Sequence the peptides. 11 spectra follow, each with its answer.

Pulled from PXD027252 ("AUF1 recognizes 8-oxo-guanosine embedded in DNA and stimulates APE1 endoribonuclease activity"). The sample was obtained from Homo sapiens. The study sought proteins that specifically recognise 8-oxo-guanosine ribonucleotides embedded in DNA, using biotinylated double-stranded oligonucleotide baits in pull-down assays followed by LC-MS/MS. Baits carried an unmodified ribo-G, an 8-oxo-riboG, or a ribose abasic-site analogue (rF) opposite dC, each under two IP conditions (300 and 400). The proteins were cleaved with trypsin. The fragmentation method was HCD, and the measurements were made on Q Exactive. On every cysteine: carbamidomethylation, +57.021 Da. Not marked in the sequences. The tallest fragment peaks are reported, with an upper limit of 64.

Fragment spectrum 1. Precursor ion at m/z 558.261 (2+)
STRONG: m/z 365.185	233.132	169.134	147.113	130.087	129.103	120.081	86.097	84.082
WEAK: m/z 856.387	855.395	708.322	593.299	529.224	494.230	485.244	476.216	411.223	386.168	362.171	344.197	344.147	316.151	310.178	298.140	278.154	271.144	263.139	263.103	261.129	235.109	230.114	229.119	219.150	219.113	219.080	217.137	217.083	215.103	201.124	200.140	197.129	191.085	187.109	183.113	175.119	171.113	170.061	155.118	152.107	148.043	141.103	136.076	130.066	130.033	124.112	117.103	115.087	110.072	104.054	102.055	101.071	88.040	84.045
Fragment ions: imm(E-H2O) at 84.045; imm(K-NH3) at 84.082; imm(L/I) at 86.097; imm(D) at 88.040; imm(E) at 102.055; imm(M) at 104.054; imm(F) at 120.081; y_1-H2O at 129.103; y_1-NH3 at 130.087; y_1 at 147.113; int DV-CO at 187.109; int SM-CO at 191.085; b_2-CH4SO at 197.129; int VE-CO at 201.124; int DV at 215.103; int ES at 217.083; int SM at 219.080; int VE at 229.119; a_2 at 233.132; int FD-CO at 235.109; b_2 at 261.129; int FD at 263.103; y_2 at 278.154; int VES-H2O at 298.140; int VES at 316.151; int DVE at 344.147; b_3-CH4SO at 344.197; int FDV at 362.171; y_3 at 365.185; y_4-H2O at 476.216; y_4 at 494.230; y_5 at 593.299; y_6 at 708.322; y_7 at 855.395
Candidates, best first: {"M[+15.9949]IFDVESMK": "99%"}
Molecular formula: C48H78N10O16S2

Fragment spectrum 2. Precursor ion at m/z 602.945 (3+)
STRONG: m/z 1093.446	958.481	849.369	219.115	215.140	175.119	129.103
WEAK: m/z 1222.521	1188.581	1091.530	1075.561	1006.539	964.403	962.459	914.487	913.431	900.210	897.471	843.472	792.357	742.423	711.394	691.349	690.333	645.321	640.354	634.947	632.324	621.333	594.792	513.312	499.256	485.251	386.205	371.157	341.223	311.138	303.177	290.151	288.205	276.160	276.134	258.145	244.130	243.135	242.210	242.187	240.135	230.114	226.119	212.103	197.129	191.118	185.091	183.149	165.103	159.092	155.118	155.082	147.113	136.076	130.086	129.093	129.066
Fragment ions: imm(Y) at 136.076; y_1 at 175.119; b_2 at 242.187; y_3 at 485.251; y_4 at 632.324; y_5 at 792.357; y_6 at 849.369; y_7 at 964.403; y_8 at 1093.446
Candidates, best first: {"IKDNDKEDGCFYFR": "99%"}
Molecular formula: C79H115N21O26S

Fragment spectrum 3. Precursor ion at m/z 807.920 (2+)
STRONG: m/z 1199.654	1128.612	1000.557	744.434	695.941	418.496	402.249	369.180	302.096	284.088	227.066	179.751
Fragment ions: b_2-H2O at 227.066; b_3-H2O at 284.088; b_3 at 302.096; y_3 at 402.249; y_6 at 744.434; y_8 at 1000.557; y_9 at 1128.612; y_10 at 1199.654
Candidates, best first: {"EDGLAQQQTQLNLR selected as M+1": "90%"}
Molecular formula: C66H112N22O25

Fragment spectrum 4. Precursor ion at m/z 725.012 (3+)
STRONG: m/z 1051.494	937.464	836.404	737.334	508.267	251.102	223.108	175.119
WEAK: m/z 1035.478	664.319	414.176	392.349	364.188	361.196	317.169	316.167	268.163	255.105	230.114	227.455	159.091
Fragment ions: imm(W) at 159.091; y_1 at 175.119; a_2 at 223.108; int TQ at 230.114; b_2 at 251.102; y_2 at 361.196; b_3 at 364.188; y_3 at 508.267; b_6 at 664.319; y_5 at 737.334; y_6 at 836.404; y_7 at 937.464; y_8 at 1051.494
Candidates, best first: {"SYIATQGCLQNTVNDFWR": "99%"}
Molecular formula: C95H141N27O30S

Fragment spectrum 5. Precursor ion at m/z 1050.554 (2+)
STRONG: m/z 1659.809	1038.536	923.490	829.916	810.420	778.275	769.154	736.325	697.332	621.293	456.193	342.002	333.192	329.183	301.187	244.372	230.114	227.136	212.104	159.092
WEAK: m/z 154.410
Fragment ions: imm(W) at 159.092; b_3-H2O at 212.104; b_3 at 230.114; a_4 at 301.187; b_4 at 329.183; y_2 at 333.192; int PPTC at 456.193; y_5 at 621.293; int PPTCIQ at 697.332; y_6 at 736.325; y_14++ at 829.916
Candidates, best first: {"ASAVLPPTCIQLLDSSNWK": "90%"}
Molecular formula: C93H150N24O29S

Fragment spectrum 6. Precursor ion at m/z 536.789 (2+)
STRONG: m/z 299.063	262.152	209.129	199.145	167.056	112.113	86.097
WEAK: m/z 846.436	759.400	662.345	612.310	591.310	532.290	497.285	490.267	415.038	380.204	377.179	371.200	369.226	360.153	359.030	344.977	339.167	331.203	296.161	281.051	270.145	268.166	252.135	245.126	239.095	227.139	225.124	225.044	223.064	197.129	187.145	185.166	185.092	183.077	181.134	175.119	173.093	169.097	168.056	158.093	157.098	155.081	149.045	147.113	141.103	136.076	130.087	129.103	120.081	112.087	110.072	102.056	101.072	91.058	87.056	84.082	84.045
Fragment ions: imm(E-H2O) at 84.045; imm(L/I) at 86.097; imm(E) at 102.056; imm(R-NH3) at 112.087; y_1-NH3 at 158.093; y_1 at 175.119; y_2-NH3 at 245.126; b_3-H2O at 252.135; y_2 at 262.152; b_3 at 270.145; y_3-NH3 at 360.153; y_3 at 377.179; y_4 at 490.267
Candidates, best first: {"TPAEALLDSR": "98%"}
Molecular formula: C45H77N13O17

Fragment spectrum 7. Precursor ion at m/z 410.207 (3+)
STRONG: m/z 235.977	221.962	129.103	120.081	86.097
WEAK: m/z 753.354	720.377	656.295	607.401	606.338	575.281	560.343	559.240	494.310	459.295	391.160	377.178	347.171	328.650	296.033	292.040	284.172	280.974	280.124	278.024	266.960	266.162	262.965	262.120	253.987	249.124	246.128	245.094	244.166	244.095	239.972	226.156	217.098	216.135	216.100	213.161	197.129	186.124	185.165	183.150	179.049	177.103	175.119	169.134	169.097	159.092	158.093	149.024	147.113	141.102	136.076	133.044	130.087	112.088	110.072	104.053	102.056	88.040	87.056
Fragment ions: imm(N) at 87.056; imm(E) at 102.056; imm(M) at 104.053; imm(F) at 120.081; y_1-H2O at 129.103; y_1-NH3 at 130.087; y_1 at 147.113; y_2-H2O at 226.156; y_2 at 244.166; b_2-NH3 at 245.094; b_2 at 262.120; b_3 at 391.160; y_4 at 459.295; y_5 at 560.343
Candidates, best first: {"FNEFMTSKPK": "99%"}
Molecular formula: C56H85N13O16S

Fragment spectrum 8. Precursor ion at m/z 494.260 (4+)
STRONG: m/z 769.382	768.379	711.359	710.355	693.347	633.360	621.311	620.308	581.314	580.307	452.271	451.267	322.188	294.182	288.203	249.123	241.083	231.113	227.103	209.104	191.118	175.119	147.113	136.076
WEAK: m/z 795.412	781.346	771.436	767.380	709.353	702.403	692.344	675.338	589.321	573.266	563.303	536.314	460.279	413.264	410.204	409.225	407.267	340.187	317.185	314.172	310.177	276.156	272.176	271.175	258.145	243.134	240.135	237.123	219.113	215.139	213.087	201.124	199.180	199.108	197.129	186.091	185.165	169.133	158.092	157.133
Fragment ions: y_1 at 147.113; b_2-H2O at 240.135; b_2 at 258.145; y_2 at 294.182; y_5++ at 317.185; y_3 at 407.267; y_4 at 536.314; y_5 at 633.360
Candidates, best first: {"KEGKPTIVEEDDPELFK": "90%"}
Molecular formula: C88H140N20O31

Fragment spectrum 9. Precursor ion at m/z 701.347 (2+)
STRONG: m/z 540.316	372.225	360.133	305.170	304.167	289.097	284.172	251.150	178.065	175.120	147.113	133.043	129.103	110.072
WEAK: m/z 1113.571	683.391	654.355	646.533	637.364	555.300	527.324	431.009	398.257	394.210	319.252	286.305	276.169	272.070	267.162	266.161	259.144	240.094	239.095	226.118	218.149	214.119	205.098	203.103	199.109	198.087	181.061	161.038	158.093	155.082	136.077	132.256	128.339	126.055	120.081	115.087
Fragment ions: y_1-H2O at 129.103; a_1 at 133.043; y_1 at 147.113; y_2 at 218.149; int APG at 226.118; b_2-NH3 at 272.070; b_2 at 289.097; b_3 at 360.133; y_4 at 372.225; int PAPGA at 394.210; y_6 at 540.316; y_7 at 654.355; y_12 at 1113.571
Candidates, best first: {"CQASTTVNPAPGAK": "99%"}
Molecular formula: C57H96N18O21S

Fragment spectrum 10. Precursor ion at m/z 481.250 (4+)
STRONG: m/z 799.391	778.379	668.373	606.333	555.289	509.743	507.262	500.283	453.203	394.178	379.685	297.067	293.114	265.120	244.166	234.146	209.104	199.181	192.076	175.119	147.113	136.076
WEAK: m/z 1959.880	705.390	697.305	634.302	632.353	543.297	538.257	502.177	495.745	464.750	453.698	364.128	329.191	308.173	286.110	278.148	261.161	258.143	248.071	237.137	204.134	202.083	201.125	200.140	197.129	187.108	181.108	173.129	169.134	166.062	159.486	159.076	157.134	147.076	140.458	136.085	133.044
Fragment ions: imm(C(cam)) at 133.044; y_1 at 147.113; a_2 at 181.108; b_2 at 209.104; y_2 at 234.146; b_3 at 308.173; b_7++ at 379.685; y_3 at 394.178; b_8++ at 453.203; y_9-H2O++ at 500.283; y_4 at 507.262; b_9++ at 509.743; y_5 at 606.333; y_6 at 705.390; y_14-NH3++ at 799.391
Candidates, best first: {"AHVSPHEM[+15.9949]LQAVVLCSK": "99%"}
Molecular formula: C82H136N24O25S2

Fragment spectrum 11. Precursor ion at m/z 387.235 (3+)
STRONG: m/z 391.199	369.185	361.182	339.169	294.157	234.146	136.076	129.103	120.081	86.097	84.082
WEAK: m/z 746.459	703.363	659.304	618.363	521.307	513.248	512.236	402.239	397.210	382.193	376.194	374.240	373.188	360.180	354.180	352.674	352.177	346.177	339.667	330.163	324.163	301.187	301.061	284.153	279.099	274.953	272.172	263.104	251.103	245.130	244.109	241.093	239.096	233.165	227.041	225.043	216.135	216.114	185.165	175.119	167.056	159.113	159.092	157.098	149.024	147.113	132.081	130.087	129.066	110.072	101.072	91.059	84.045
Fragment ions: imm(Q-NH3) at 84.045; imm(K-NH3) at 84.082; a_2 at 101.072; imm(F) at 120.081; b_2 at 129.066; y_1-H2O at 129.103; y_1-NH3 at 130.087; y_1 at 147.113; y_3 at 374.240; y_4 at 521.307; y_5 at 618.363; y_6 at 746.459
Candidates, best first: {"AGVSVKPFQVK": "90%"}
Molecular formula: C54H90N14O14